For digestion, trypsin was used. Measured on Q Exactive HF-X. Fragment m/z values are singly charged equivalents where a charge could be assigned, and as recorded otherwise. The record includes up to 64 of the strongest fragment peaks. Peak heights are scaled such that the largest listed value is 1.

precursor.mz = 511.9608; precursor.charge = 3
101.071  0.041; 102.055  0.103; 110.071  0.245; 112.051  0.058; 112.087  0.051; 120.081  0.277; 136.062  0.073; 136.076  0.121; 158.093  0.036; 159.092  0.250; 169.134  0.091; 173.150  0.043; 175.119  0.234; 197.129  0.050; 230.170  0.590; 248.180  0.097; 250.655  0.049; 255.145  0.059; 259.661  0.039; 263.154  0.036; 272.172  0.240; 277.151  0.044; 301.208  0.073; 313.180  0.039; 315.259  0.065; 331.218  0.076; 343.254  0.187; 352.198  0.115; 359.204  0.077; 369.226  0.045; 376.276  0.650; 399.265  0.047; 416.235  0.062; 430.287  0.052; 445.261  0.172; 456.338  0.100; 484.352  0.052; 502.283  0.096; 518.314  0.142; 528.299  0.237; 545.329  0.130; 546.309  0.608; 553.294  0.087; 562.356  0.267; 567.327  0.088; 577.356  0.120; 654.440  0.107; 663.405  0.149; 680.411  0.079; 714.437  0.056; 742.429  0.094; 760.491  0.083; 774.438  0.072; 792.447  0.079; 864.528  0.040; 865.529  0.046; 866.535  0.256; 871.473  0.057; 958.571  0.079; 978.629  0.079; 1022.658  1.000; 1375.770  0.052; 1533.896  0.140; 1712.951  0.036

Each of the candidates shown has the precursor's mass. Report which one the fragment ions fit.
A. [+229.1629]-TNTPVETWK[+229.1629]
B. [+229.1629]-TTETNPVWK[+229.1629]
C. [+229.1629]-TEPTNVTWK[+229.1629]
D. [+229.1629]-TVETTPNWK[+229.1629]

Pick A, [+229.1629]-TNTPVETWK[+229.1629]. b and y ions matched: 9 for A, 3 for B, 5 for C and 4 for D.

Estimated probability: 0.99
Fragment matches: {"y1": 376.276, "y2": 562.356, "y3": 663.405, "y4": 792.447, "b1": 331.218, "b2": 445.261, "b3": 546.309, "b5": 742.429, "b6": 871.473, "y2-NH3": 545.329, "y4-H2O": 774.438, "b3-H2O": 528.299, "a3": 518.314, "a5": 714.437, "imm. E": 102.055, "imm. W": 159.092, "tag ion": 230.170}